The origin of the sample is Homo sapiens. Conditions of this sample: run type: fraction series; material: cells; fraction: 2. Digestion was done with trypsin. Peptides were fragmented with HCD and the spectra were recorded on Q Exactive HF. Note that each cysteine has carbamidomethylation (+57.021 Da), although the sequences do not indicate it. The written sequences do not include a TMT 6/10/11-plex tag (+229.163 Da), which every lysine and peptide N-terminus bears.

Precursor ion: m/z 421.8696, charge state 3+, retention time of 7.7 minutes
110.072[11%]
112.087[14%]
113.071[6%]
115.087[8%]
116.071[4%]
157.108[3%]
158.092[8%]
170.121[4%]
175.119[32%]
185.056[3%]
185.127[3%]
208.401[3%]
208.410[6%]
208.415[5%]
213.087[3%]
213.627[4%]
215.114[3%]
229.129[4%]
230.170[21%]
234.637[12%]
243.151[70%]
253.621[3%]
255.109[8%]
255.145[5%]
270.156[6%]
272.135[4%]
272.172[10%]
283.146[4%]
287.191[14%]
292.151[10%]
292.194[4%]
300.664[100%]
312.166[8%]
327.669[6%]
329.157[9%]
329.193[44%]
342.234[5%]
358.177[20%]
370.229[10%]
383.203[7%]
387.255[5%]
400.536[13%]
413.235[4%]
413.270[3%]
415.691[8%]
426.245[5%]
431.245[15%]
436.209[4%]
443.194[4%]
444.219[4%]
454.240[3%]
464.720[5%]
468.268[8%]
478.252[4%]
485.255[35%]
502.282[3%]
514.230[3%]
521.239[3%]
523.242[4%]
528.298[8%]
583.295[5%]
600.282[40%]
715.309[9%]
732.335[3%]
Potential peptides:
#1 GM[Oxidation]DDDRGPR, 0.99
Modifications: oxidation on M2
Molecular formula: C46[13C]4H83N16[15N]O19S
Precursor error: -0.5 ppm
Cleavages seen: 8 of 8
From protein: Eukaryotic translation initiation factor 3 subunit A (EIF3A, Q14152)
Protein's organism: Homo sapiens
Order not shown by the fragments: none
Annotation: y5++ = 300.664, y4++ = 243.151, y3+ = 329.193, b4-CH4SO+ = 600.282, b3-CH4SO+ = 485.255, y1+ = 175.119, whole tag = 230.170, y6++ = 358.177, b1+ = 287.191, immonium R-NH3 = 112.087, prec-CH4SO+++ = 400.536, y4-NH3++ = 234.637, b2-CH4SO+ = 370.229, y5-NH3++ = 292.151, y2+ = 272.172, internal DRG = 329.157, b5-CH4SO+ = 715.309, y4-NH3+ = 468.268, y3-NH3+ = 312.166, y1-NH3+ = 158.092, y7++ = 415.691, y5-NH3+ = 583.295, y2-NH3+ = 255.145, internal DR = 272.135, y1-H2O+ = 157.108